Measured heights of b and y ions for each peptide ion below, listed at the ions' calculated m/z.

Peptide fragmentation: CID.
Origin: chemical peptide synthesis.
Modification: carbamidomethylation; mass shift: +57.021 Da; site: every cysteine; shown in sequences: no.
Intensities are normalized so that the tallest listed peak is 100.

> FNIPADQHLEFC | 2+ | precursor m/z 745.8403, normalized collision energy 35
262.119: 28 "b2"
326.117: 14 "y2"
375.203: 16 "b3"
417.184: 1 "y6++"
455.159: 1 "y3"
462.222: 1 "b8++"
472.255: 1 "b4"
474.698: 1 "y7++"
510.216: 1 "y8++"
518.764: 1 "b9++"
543.293: 2 "b5"
558.743: 15 "y9++"
568.244: 1 "y4"
583.285: 1 "b10++"
615.285: 11 "y10++"
656.820: 9 "b11++"
658.320: 8 "b6"
672.306: 2 "y11++"
705.302: 4 "y5"
786.378: 2 "b7"
833.361: 6 "y6"
923.437: 2 "b8"
948.388: 5 "y7"
1019.425: 3 "y8"
1036.521: 4 "b9"
1116.478: 100 "y9"
1165.564: 25 "b10"
1229.562: 5 "y10"
1312.632: 11 "b11"
1343.605: 1 "y11"

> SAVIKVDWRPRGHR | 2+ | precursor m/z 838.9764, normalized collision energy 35
258.145: 2 "b3"
312.178: 1 "y2"
369.199: 5 "y3"
371.229: 5 "b4"
450.253: 1 "b8++"
482.770: 18 "y7++"
499.324: 2 "b5"
525.300: 1 "y4"
528.303: 1 "b9++"
540.284: 1 "y8++"
576.830: 1 "b10++"
589.818: 1 "y9++"
598.392: 8 "b6"
622.353: 10 "y5"
653.866: 2 "y10++"
654.880: 3 "b11++"
683.391: 8 "b12++"
710.408: 2 "y11++"
713.419: 100 "b7"
751.921: 34 "b13++"
778.454: 4 "y6"
795.460: 3 "y13++"
899.499: 3 "b8"
964.534: 98 "y7"
1055.600: 10 "b9"
1079.561: 2 "y8"
1152.652: 1 "b10"
1306.724: 1 "y10"
1308.754: 5 "b11"
1365.775: 1 "b12"
1419.808: 1 "y11"
1502.834: 8 "b13"

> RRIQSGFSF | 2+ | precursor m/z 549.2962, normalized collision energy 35
166.086: 23 "y1"
253.118: 71 "y2"
277.680: 13 "b4++"
313.210: 19 "b2"
321.196: 12 "b5++"
349.706: 23 "b6++"
400.187: 6 "y3"
423.241: 55 "b7++"
426.294: 10 "b3"
466.757: 100 "b8++"
471.246: 1 "y8++"
554.352: 3 "b4"
641.384: 1 "b5"
672.299: 6 "y6"
698.406: 7 "b6"
785.383: 9 "y7"
845.474: 8 "b7"
932.506: 6 "b8"
941.484: 11 "y8"

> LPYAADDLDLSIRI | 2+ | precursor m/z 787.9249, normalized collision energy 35
288.203: 8 "y2"
374.207: 8 "b3"
401.287: 6 "y3"
415.261: 2 "y7++"
445.245: 11 "b4"
488.319: 39 "y4"
516.282: 9 "b5"
530.288: 1 "y9++"
601.325: 47 "y11++"
601.403: 47 "y5"
631.309: 13 "b6"
682.856: 5 "y12++"
716.430: 35 "y6"
722.378: 43 "b13++"
731.383: 100 "y13++"
746.336: 18 "b7"
829.514: 29 "y7"
859.420: 5 "b8"
944.541: 33 "y8"
974.447: 27 "b9"
1059.568: 60 "y9"
1087.531: 7 "b10"
1130.605: 65 "y10"
1174.563: 2 "b11"
1201.642: 52 "y11"
1287.647: 3 "b12"
1364.706: 34 "y12"
1443.748: 1 "b13"
1461.758: 2 "y13"

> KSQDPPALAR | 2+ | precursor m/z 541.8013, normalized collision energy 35
175.119: 1 "y1"
216.134: 2 "b2"
246.156: 1 "y2"
264.169: 1 "y5++"
278.640: 1 "b5++"
312.695: 2 "y6++"
327.166: 1 "b6++"
344.193: 1 "b3"
359.240: 1 "y3"
370.208: 1 "y7++"
419.227: 1 "b8++"
430.277: 1 "y4"
434.238: 1 "y8++"
454.745: 1 "b9++"
459.220: 49 "b4"
477.754: 1 "y9++"
527.330: 3 "y5"
556.273: 1 "b5"
624.383: 100 "y6"
653.325: 1 "b6"
724.362: 1 "b7"
739.410: 4 "y7"
837.446: 1 "b8"
867.468: 3 "y8"
908.484: 1 "b9"
954.500: 11 "y9"

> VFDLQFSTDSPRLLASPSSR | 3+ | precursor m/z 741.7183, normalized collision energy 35
247.144: 5 "b2"
262.151: 1 "y2"
267.138: 1 "y5++"
349.183: 1 "y3"
359.198: 2 "y7++"
362.171: 19 "b3"
446.236: 5 "y4"
475.255: 9 "b4"
533.268: 6 "y5"
542.317: 19 "y10++"
585.833: 49 "y11++"
603.314: 20 "b5"
604.305: 19 "y6"
643.347: 13 "y12++"
693.870: 20 "y13++"
697.341: 7 "b12++"
717.389: 7 "y7"
737.386: 1 "y14++"
750.382: 5 "b6"
753.883: 4 "b13++"
810.921: 100 "y15++"
830.473: 3 "y8"
837.414: 6 "b7"
845.944: 9 "b15++"
874.950: 57 "y16++"
889.460: 5 "b16++"
931.492: 28 "y17++"
937.986: 1 "b17++"
938.462: 4 "b8"
981.502: 9 "b18++"
989.005: 93 "y18++"
1025.018: 5 "b19++"
1053.489: 7 "b9"
1083.627: 1 "y10"
1140.521: 4 "b10"
1170.659: 1 "y11"
1386.734: 1 "y13"
1393.675: 1 "b12"

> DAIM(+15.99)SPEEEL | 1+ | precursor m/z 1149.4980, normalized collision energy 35
390.187: 1 "y3"
447.191: 2 "b4"
519.230: 1 "y4"
534.223: 5 "b5"
616.282: 64 "y5"
631.276: 1 "b6"
703.314: 37 "y6"
760.318: 6 "b7"
850.350: 33 "y7"
889.361: 37 "b8"
963.434: 15 "y8"
1018.403: 100 "b9"
1034.471: 2 "y9"

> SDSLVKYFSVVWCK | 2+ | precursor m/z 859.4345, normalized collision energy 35
290.098: 5 "b3"
307.143: 11 "y2"
397.208: 1 "b7++"
403.182: 9 "b4"
463.234: 1 "y7++"
470.742: 1 "b8++"
493.223: 28 "y3"
502.251: 15 "b5"
514.258: 1 "b9++"
563.793: 1 "b10++"
592.291: 22 "y4"
608.813: 7 "y9++"
613.327: 1 "b11++"
630.346: 3 "b6"
658.347: 10 "y10++"
691.360: 8 "y5"
706.366: 5 "b12++"
714.889: 3 "y11++"
758.405: 100 "y12++"
778.392: 24 "y6"
786.382: 2 "b13++"
793.409: 21 "b7"
815.919: 4 "y13++"
925.460: 40 "y7"
940.477: 13 "b8"
1027.510: 4 "b9"
1088.523: 82 "y8"
1126.578: 14 "b10"
1216.618: 57 "y9"
1225.646: 22 "b11"
1315.687: 14 "y10"
1411.726: 10 "b12"
1428.771: 1 "y11"
1515.803: 1 "y12"
1571.756: 4 "b13"

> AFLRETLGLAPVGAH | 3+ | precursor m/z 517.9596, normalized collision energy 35
156.077: 1 "y1"
192.106: 1 "y4++"
219.113: 1 "b2"
227.114: 1 "y2"
240.632: 20 "y5++"
276.150: 9 "y6++"
284.135: 2 "y3"
309.174: 1 "b5++"
332.692: 2 "y7++"
359.698: 1 "b6++"
361.203: 5 "y8++"
383.204: 4 "y4"
416.240: 7 "b7++"
417.745: 3 "y9++"
444.751: 4 "b8++"
468.269: 1 "y10++"
480.257: 100 "y5"
488.298: 6 "b4"
501.293: 45 "b9++"
536.811: 46 "b10++"
551.294: 23 "y6"
585.338: 2 "b11++"
610.841: 1 "y12++"
617.341: 1 "b5"
634.872: 1 "b12++"
663.382: 1 "b13++"
664.378: 3 "y7"
667.383: 9 "y13++"
698.901: 1 "b14++"
718.388: 2 "b6"
721.399: 8 "y8"
831.472: 6 "b7"
834.483: 1 "y9"
888.494: 5 "b8"
935.531: 1 "y10"
1001.578: 5 "b9"
1072.615: 7 "b10"

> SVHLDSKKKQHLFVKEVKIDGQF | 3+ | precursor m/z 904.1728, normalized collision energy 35
320.158: 1 "b6++"
324.167: 21 "b3"
351.166: 2 "y3"
354.190: 1 "y6++"
437.251: 17 "b4"
448.253: 2 "b8++"
466.193: 6 "y4"
468.245: 1 "y8++"
512.301: 2 "b9++"
532.293: 4 "y9++"
552.278: 29 "b5"
576.330: 11 "b10++"
579.277: 2 "y5"
639.310: 7 "b6"
644.860: 18 "b11++"
655.361: 6 "y11++"
701.402: 74 "b12++"
707.372: 27 "y6"
711.903: 17 "y12++"
767.405: 15 "b7"
774.936: 47 "b13++"
780.433: 15 "y13++"
806.441: 44 "y7"
824.470: 88 "b14++"
844.462: 21 "y14++"
888.518: 38 "b15++"
908.509: 3 "y15++"
935.483: 35 "y8"
953.039: 37 "b16++"
972.557: 13 "y16++"
1002.573: 68 "b17++"
1023.595: 8 "b9"
1036.604: 12 "y17++"
1063.578: 37 "y9"
1066.621: 43 "b18++"
1080.120: 48 "y18++"
1123.163: 46 "b19++"
1137.634: 70 "y19++"
1151.653: 3 "b10"
1162.647: 29 "y10"
1180.676: 100 "b20++"
1194.176: 45 "y20++"
1209.187: 20 "b21++"
1262.705: 2 "y21++"
1273.216: 7 "b22++"
1288.712: 5 "b11"
1309.715: 46 "y11"
1401.796: 5 "b12"
1422.799: 8 "y12"
1559.858: 4 "y13"
1687.917: 1 "y14"
1776.028: 1 "b15"

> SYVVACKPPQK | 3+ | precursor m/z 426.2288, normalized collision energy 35
138.089: 1 "y2++"
147.113: 2 "y1"
235.142: 2 "y4++"
251.103: 18 "b2"
275.171: 1 "y2"
299.190: 2 "y5++"
350.171: 5 "b3"
372.224: 2 "y3"
379.205: 3 "y6++"
404.705: 3 "b7++"
414.723: 13 "y7++"
449.239: 1 "b4"
453.231: 1 "b8++"
464.258: 27 "y8++"
469.277: 2 "y4"
501.758: 1 "b9++"
513.792: 100 "y9++"
520.277: 1 "b5"
565.787: 1 "b10++"
595.324: 5 "y10++"
597.372: 1 "y5"
680.307: 2 "b6"
757.403: 1 "y6"
808.402: 1 "b7"
828.440: 1 "y7"
927.508: 1 "y8"
1002.508: 1 "b9"

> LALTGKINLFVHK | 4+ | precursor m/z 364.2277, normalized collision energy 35
128.418: 1 "y3+++"
142.589: 2 "y2++"
147.113: 2 "y1"
177.441: 1 "y4+++"
185.128: 34 "b2"
192.124: 1 "y3++"
215.136: 6 "y5+++"
253.150: 2 "y6+++"
284.172: 5 "y2"
290.845: 2 "y7+++"
298.213: 4 "b3"
322.200: 2 "y5++"
333.543: 1 "y8+++"
379.221: 1 "y6++"
383.240: 25 "y3"
386.233: 25 "y10+++"
399.260: 3 "b4"
406.255: 8 "b8++"
435.763: 14 "y7++"
436.599: 5 "b12+++"
456.282: 1 "b5"
462.797: 8 "b9++"
499.811: 1 "y8++"
528.322: 26 "y9++"
530.309: 10 "y4"
536.332: 1 "b10++"
578.846: 100 "y10++"
584.377: 10 "b6"
585.866: 1 "b11++"
635.388: 1 "y11++"
643.393: 1 "y5"
697.461: 1 "b7"
757.436: 1 "y6"
811.504: 4 "b8"
870.520: 1 "y7"
924.588: 1 "b9"
1071.656: 1 "b10"

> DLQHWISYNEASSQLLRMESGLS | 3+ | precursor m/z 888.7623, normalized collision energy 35
276.155: 1 "y3"
357.177: 1 "b3"
363.187: 3 "y4"
390.189: 1 "y7++"
397.203: 1 "b6++"
492.230: 1 "y5"
494.236: 2 "b4"
503.273: 1 "y9++"
522.251: 1 "b8++"
567.303: 1 "y10++"
579.272: 1 "b9++"
623.271: 4 "y6"
643.794: 2 "b10++"
654.335: 2 "y12++"
679.312: 1 "b11++"
680.315: 3 "b5"
722.828: 2 "b12++"
754.375: 3 "y14++"
766.344: 5 "b13++"
779.372: 9 "y7"
793.399: 4 "b6"
830.374: 5 "b14++"
880.431: 2 "b7"
892.456: 1 "y8"
936.444: 1 "y17++"
943.458: 18 "b16++"
992.986: 2 "y18++"
1005.540: 2 "y9"
1021.508: 54 "b17++"
1043.495: 2 "b8"
1086.026: 1 "y19++"
1087.028: 18 "b18++"
1151.550: 51 "b19++"
1154.555: 3 "y20++"
1157.537: 1 "b9"
1195.066: 26 "b20++"
1218.584: 1 "y21++"
1220.630: 1 "y11"
1223.576: 100 "b21++"
1280.118: 1 "b22++"
1286.580: 1 "b10"
1307.662: 1 "y12"
1357.617: 1 "b11"
1378.699: 1 "y13"
1444.649: 1 "b12"
1507.742: 1 "y14"
1531.681: 1 "b13"
1621.785: 1 "y15"
1659.740: 1 "b14"
1772.824: 1 "b15"
1885.908: 1 "b16"